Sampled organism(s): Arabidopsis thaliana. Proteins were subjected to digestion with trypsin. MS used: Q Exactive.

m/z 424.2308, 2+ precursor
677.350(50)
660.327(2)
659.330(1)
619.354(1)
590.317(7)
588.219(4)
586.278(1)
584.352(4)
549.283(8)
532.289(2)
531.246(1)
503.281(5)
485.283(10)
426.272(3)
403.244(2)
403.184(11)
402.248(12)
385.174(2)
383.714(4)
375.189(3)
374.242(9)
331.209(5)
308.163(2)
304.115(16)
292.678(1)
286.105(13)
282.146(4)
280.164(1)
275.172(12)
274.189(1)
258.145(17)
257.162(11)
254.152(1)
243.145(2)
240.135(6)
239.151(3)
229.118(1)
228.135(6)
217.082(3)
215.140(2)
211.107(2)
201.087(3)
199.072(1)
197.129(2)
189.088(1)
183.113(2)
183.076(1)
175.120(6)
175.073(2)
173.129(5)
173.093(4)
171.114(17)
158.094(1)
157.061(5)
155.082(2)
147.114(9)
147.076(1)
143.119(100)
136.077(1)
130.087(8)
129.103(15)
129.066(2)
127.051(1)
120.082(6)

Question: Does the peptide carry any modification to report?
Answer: None.

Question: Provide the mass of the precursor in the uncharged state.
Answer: (m/z − 1.00728) × 2 = 846.447 Da.

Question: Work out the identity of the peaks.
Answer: y1+ +K at 147.114; y2+ +Q at 275.172; y3+ +V at 374.242; y4+ +E at 503.281; y5+ +S at 590.317; y6+ +S at 677.350; b2+ +GI at 171.114; b3+ +S at 258.145; y1-H2O+ at 129.103; y1-NH3+ at 130.087; y2-H2O+ at 257.162; y6-H2O+ at 659.330; y6-NH3+ at 660.327; b3-H2O+ at 240.135; a2+ at 143.119; SS-CO internal at 147.076; SS-H2O internal at 157.061; SS internal at 175.073; SE-CO internal at 189.088; SE-H2O internal at 199.072; EV-H2O internal at 211.107; SE internal at 217.082; VQ internal at 228.135; EV internal at 229.118; SSE-H2O internal at 286.105; SSE internal at 304.115; SSEV internal at 403.184

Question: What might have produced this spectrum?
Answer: GISSEVQK
Conf.: 99%